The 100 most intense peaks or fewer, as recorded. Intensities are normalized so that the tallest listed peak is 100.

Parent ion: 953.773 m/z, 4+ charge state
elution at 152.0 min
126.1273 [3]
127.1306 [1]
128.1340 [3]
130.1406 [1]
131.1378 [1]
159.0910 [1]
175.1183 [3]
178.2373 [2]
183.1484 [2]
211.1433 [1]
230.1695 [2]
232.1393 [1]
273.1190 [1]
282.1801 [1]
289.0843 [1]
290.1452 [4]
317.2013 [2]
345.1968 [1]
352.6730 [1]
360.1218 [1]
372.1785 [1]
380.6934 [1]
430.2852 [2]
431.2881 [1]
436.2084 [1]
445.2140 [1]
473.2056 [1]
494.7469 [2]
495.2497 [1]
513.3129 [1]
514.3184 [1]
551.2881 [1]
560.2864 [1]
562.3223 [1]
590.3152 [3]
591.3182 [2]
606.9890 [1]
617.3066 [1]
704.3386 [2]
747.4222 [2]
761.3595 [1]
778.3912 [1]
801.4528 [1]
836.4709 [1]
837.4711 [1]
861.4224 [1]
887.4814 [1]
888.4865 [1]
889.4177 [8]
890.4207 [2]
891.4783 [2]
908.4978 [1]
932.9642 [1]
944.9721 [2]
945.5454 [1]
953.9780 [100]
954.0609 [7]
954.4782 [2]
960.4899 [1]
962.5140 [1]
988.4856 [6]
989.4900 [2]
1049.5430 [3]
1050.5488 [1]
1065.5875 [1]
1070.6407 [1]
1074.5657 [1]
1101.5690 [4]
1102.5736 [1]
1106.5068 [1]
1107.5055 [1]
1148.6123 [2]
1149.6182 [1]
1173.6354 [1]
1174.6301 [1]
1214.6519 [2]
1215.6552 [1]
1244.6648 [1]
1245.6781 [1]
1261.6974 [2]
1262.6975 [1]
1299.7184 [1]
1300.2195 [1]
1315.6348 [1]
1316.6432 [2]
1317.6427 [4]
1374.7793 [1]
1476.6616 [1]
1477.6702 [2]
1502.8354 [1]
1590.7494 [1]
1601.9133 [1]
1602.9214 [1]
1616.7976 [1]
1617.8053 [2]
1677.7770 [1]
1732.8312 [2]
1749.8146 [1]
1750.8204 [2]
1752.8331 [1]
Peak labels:
ion	m/z
y1	175.12
y2	232.14
y5	513.31
y7	747.42
y9	891.48
y10	962.51
y11	1049.54
y12	1148.61
y13	1261.70
y14	1374.78
y15	1502.84
y16	1601.91
y16^2+	801.45
y26^2+	1299.72
b3	560.29
b4	617.31
b5	704.34
b6	761.36
b7	889.42
b8	988.49
b9	1101.57
b10	1214.65
y13-NH3	1244.66
a7	861.42
a8	960.49
internal SGQ	273.12
internal PIA	282.18
tag ion	230.17
reporter ion	126.13
reporter ion	127.13
reporter ion	128.13
reporter ion	130.14
reporter ion	131.14
y5 M+1	514.32
b7 M+1	890.42
b8 M+1	989.49
y11 M+1	1050.55
b9 M+1	1102.57
y12 M+1	1149.62
b10 M+1	1215.66
y13-NH3 M+1	1245.68
y13 M+1	1262.70
y26^2+ M+1	1300.22
y16 M+1	1602.92
Best hit: (+229.16)-NTDGSGQVIIPIATSPTISEVQLLVSAGSPHPAIGR
Reliability: 0.99
Modifications: a TMT 6/10/11-plex tag on the N-terminus
Formula: C164[13C]4H280N45[15N]O54
Bonds covered: 20 of 35
Precursor neutral mass: 3811.063 Da
Order taken from the database: N1-D3, P11-E20, G28-S29, P30-H31, P32-I34

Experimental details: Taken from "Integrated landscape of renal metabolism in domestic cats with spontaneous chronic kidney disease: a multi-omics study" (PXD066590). The sample was obtained from Felis catus. Experimental condition: material: kidney medulla. Proteins were cut into peptides with trypsin. Source instrument: Orbitrap Fusion Lumos.